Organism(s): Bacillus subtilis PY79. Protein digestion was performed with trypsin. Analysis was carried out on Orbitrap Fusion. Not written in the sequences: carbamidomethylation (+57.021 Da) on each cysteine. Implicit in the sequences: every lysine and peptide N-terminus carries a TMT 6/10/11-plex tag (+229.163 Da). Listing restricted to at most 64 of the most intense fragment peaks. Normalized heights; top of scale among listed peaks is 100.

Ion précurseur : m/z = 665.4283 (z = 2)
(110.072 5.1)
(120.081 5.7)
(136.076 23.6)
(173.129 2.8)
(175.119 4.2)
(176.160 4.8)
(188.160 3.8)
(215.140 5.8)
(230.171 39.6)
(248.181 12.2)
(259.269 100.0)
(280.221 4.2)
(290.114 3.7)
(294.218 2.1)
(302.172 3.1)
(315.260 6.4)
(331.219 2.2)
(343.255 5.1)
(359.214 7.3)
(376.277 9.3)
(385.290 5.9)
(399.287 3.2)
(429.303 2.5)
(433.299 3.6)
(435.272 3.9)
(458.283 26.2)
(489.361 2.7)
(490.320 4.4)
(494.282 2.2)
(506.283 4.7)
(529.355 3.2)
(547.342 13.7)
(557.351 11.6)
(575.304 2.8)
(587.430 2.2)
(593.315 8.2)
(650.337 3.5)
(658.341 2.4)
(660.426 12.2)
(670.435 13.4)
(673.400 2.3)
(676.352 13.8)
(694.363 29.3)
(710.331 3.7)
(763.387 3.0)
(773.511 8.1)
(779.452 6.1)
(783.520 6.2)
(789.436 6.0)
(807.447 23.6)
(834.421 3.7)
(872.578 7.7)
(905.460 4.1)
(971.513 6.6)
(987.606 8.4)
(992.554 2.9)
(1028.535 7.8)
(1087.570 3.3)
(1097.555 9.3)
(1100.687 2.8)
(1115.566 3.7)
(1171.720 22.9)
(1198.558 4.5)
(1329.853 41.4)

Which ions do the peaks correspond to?
y1 +K = 376.277 | y2 +G = 433.299 | y3 +G = 490.320 | y4 +G = 547.342 | y5 +L = 660.426 | y6 +L = 773.511 | y7 +V = 872.578 | y8 +D = 987.606 | b1 +I = 343.255 | b2 +D = 458.283 | b3 +V = 557.351 | b4 +L = 670.435 | b5 +L = 783.520 | a1 = 315.260 | a3 = 529.355 | prec = 1329.853 | whole tag = 230.171

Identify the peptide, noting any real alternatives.
- IDVLLGGGK (confident, 99%)